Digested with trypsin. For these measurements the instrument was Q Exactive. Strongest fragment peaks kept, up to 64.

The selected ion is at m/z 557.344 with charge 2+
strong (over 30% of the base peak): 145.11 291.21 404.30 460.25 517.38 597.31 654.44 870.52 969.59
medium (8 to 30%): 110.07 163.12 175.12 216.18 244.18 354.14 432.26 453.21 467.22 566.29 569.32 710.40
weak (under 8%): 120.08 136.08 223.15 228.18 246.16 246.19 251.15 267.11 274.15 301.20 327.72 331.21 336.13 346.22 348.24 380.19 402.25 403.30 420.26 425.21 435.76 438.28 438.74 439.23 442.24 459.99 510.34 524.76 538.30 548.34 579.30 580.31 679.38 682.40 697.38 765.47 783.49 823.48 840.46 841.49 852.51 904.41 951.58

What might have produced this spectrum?
(itraq4)-VSEHILK(itraq4) (confidence 0.99)

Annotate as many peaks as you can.
110.07 -> imm(H); 145.11 -> cleaved tag; 216.18 -> a1; 223.15 -> HI-CO internal; 244.18 -> b1; 251.15 -> HI internal; 267.11 -> EH internal; 291.21 -> y1; 327.72 -> y4^2; 331.21 -> b2; 336.13 -> SEH-H2O internal; 354.14 -> SEH internal; 380.19 -> EHI internal; 404.30 -> y2; 432.26 -> a3; 435.76 -> y6^2; 442.24 -> b3-H2O; 460.25 -> b3; 467.22 -> SEHI internal; 517.38 -> y3; 548.34 -> precursor-H2O^2; 569.32 -> a4; 579.30 -> b4-H2O; 597.31 -> b4; 654.44 -> y4; 682.40 -> a5; 710.40 -> b5; 765.47 -> y5-H2O; 783.49 -> y5; 823.48 -> b6; 852.51 -> y6-H2O; 870.52 -> y6

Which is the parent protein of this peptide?
A-kinase anchor protein 4 (Akap4, Q60662), residues 496 to 502; number of other genes with the same peptide: 1.